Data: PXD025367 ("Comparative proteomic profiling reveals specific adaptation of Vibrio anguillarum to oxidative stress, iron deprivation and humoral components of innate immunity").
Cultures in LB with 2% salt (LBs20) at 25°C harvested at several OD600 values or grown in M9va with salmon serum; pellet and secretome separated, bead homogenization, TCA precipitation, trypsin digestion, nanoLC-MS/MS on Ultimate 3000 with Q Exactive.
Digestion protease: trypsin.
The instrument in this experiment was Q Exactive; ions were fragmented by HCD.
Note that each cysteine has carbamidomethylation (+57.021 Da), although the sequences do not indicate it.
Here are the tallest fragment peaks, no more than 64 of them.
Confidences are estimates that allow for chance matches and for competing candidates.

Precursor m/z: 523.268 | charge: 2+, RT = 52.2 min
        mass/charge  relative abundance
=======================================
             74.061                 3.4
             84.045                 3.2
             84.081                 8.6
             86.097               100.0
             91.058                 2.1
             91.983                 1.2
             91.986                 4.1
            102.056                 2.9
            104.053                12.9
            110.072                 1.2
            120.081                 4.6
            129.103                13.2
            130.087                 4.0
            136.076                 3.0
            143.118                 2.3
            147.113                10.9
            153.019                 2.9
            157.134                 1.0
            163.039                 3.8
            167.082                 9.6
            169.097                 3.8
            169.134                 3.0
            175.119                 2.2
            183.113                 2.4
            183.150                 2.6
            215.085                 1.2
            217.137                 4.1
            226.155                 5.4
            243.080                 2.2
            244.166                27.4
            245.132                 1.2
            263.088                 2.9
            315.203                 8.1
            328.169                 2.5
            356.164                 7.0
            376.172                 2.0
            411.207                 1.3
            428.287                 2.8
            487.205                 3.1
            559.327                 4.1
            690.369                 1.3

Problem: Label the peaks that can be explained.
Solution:
mz,ion
84.045,a(1)
84.081,imm(K-17)
86.097,imm(L/I)
104.053,imm(M)
129.103,y(1)-18
130.087,y(1)-17
147.113,y(1)
169.097,internal AP
215.085,a(2)
217.137,internal MI-28
226.155,y(2)-18
243.080,b(2)
244.166,y(2)
245.132,internal MI
263.088,internal MM
315.203,y(3)
328.169,a(3)
356.164,b(3)
376.172,internal MIM
428.287,y(4)
487.205,b(4)
559.327,y(5)
690.369,y(6)

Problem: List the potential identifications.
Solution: {"[Gln->pyro-Glu]-QMIMMLAPK": "99%"}

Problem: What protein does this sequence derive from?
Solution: Translation initiation factor IF-3 (infC, A0A1V9JI25), residues 173 to 181.